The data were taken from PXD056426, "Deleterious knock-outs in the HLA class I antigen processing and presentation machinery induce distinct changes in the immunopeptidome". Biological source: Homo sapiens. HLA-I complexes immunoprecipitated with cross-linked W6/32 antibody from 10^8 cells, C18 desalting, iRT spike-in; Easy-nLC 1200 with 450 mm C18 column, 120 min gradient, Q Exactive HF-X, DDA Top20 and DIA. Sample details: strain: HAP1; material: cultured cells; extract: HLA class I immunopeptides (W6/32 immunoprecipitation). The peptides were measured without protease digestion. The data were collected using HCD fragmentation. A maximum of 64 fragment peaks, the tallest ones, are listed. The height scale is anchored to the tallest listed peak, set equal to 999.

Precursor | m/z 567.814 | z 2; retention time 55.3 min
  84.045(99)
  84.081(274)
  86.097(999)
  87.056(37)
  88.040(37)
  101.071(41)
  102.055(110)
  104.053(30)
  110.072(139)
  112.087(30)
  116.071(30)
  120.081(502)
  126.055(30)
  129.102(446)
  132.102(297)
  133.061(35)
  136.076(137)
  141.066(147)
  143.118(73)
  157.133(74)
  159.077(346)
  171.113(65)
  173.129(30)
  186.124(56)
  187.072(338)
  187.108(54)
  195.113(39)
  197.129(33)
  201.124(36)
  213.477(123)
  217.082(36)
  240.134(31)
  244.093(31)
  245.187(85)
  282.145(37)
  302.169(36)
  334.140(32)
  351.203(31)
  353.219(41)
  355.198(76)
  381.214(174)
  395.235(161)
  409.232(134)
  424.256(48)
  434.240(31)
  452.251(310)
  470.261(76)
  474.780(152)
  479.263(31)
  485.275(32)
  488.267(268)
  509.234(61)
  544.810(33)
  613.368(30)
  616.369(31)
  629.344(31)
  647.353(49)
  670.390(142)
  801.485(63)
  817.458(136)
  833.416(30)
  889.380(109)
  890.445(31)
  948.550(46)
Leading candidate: GEFGKKADGLL
Assignment confidence: 99%
Chemical formula: C51H83N13O16
Theoretical neutral mass: 1133.6081 Da
Share of listed intensity explained: 53%
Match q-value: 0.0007
Protein match: ER membrane protein complex subunit 1 (EMC1, Q8N766)
Taxon: Homo sapiens
Peak annotations: 84.045: imm. E-H2O | 84.081: imm. K-NH3 | 86.097: imm. L/I | 88.040: imm. D | 102.055: imm. E | 120.081: imm. F | 132.102: y1 | 143.118: internal GL-CO | 159.077: a2 | 171.113: internal GL | 186.124: internal GK | 187.072: b2 | 244.093: internal ADG | 245.187: y2 | 334.140: b3 | 470.261: y5-H2O | 474.780: y9 2+ | 616.369: y6 | 629.344: b6-H2O | 647.353: b6 | 801.485: y8 | 833.416: b8 | 890.445: b9 | 948.550: y9